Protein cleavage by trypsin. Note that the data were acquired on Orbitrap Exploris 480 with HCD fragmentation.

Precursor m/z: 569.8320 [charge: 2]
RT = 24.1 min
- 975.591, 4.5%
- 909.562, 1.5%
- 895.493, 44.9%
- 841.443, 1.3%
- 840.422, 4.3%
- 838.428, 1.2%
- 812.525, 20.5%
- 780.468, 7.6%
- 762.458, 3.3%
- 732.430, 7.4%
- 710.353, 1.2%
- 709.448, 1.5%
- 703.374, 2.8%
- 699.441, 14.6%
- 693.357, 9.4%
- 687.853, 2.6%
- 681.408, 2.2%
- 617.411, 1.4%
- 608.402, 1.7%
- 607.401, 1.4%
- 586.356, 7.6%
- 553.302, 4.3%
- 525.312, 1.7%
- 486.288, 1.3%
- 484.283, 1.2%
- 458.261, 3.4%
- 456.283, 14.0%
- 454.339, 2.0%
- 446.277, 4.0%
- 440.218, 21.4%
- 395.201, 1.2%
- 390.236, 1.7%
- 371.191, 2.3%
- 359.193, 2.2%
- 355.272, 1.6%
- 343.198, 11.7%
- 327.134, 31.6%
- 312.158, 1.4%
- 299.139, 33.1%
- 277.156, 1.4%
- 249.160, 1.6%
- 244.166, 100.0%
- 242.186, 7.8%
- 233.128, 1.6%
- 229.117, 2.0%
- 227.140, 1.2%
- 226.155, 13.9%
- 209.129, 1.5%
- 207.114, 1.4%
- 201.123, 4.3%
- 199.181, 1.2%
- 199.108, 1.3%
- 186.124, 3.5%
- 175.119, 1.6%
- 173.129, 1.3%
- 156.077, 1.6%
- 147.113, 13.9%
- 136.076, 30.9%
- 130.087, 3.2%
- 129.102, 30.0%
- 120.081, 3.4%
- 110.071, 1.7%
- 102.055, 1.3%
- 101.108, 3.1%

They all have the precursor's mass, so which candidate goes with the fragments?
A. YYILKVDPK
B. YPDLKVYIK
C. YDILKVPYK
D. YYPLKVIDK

YYILKVDPK, labeled A. Matched b and y ions stand at 13 for A, 2 for B, 3 for C and 4 for D.

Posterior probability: 99%
Fragment matches: 147.113 is y(1) +K; 244.166 is y(2) +P; 359.193 is y(3) +D; 458.261 is y(4) +V; 586.356 is y(5) +K; 699.441 is y(6) +L; 812.525 is y(7) +I; 975.591 is y(8) +Y; 327.134 is b(2) +YY; 440.218 is b(3) +I; 553.302 is b(4) +L; 780.468 is b(6) +KV; 895.493 is b(7) +D; 129.102 is y(1)-H2O; 130.087 is y(1)-NH3; 226.155 is y(2)-H2O; 227.140 is y(2)-NH3; 762.458 is b(6)-H2O; 299.139 is a(2); 242.186 is LK internal; 249.160 is YI-CO internal; 277.156 is YI internal; 312.158 is VDP internal; 343.198 is KVD internal; 355.272 is ILK internal; 390.236 is YIL internal; 454.339 is ILKV internal; 456.283 is LKVD internal; 101.108 is K immonium; 136.076 is Y immonium